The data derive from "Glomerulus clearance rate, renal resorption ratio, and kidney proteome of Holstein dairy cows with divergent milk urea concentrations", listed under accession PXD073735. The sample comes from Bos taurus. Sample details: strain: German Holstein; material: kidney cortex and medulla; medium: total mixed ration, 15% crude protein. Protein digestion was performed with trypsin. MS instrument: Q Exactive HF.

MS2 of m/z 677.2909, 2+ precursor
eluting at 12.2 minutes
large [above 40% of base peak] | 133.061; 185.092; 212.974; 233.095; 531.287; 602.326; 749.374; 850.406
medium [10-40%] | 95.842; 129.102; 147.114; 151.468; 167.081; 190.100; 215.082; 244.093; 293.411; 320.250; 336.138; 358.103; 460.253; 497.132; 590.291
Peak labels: 147.114 = y1, 460.253 = y4, 531.287 = y5, 602.326 = y6, 749.374 = y7, 850.406 = y8, 129.102 = y1-H2O, 358.103 = b3-H2O, 233.095 = a2, 244.093 = int DQ
ID: EMDQTM[+15.9949]AANAQK, 0.99
Elemental formula: C52H88N16O22S2 | Error: -2.1 ppm | Explained intensity: 48% | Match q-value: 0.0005 | From protein: UMP-CMP kinase (CMPK1, Q2KIW9) | Organism: Bos taurus | Neutral mass: 1352.567 Da | Residues the ladder does not order: E1-Q4, N9-Q11